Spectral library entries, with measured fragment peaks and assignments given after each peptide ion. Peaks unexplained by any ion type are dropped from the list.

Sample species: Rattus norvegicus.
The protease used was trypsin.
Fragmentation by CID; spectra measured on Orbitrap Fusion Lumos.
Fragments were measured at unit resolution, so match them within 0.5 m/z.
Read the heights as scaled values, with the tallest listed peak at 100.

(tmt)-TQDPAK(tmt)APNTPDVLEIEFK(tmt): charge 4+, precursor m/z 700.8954
376.3 56 y1
377.2 16 y1 M+1
523.4 87 y2
550.5 57 b6++
586.0 65 b7++
652.3 50 y3
742.0 48 b10++
765.5 11 y4
897.8 49 b13++
954.3 34 b14++
1018.9 100 b15++
How sure: 0.99

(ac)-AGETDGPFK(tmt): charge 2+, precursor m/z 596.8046
300.1 11 b3
376.3 26 y1
401.1 15 b4
447.3 12 y6++
498.1 10 b5-H2O
516.2 9 b5
517.3 2 b5 M+1
523.3 2 y2
531.2 17 y8-H2O++
540.3 22 y8++
573.2 25 b6
587.8 100 precursor-H2O++
620.4 34 y3
670.3 2 b7
677.4 36 y4
774.4 4 y5-H2O
789.3 3 a8
792.4 28 y5
799.3 5 b8-H2O
817.3 17 b8
875.5 6 y6-H2O
893.5 16 y6
How sure: 0.99

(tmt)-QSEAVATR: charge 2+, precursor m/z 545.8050
175.1 11 y1
446.3 88 y4
537.0 100 precursor-H2O++
645.3 86 b4
733.4 9 y7
744.3 17 b5
815.4 26 b6
898.4 8 b7-H2O
916.5 23 b7
How sure: 0.99

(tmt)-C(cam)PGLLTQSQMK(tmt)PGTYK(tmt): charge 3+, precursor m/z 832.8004
362.2 8 a1
376.2 4 y1
390.2 20 b1
391.3 3 b1 M+1
539.4 2 y2
576.5 9 y6++ or y11+++
629.3 2 a4
641.9 4 y7++
657.3 10 b4
658.2 2 b4 M+1
697.4 4 y4
749.6 8 y9++
770.4 6 b5
776.4 2 y5-H2O
794.5 62 y5
795.5 18 y5 M+1
852.2 59 b11++
864.2 13 y11++
871.5 4 b6
920.7 9 y12++
979.7 3 b14++
999.6 3 b7
1054.3 100 y15++
1134.7 7 y6-NH3
1151.8 6 y6
1152.7 3 y6 M+1
1214.7 2 b9
1282.8 3 y7
1345.7 4 b10
1346.8 2 b10 M+1
How sure: 0.99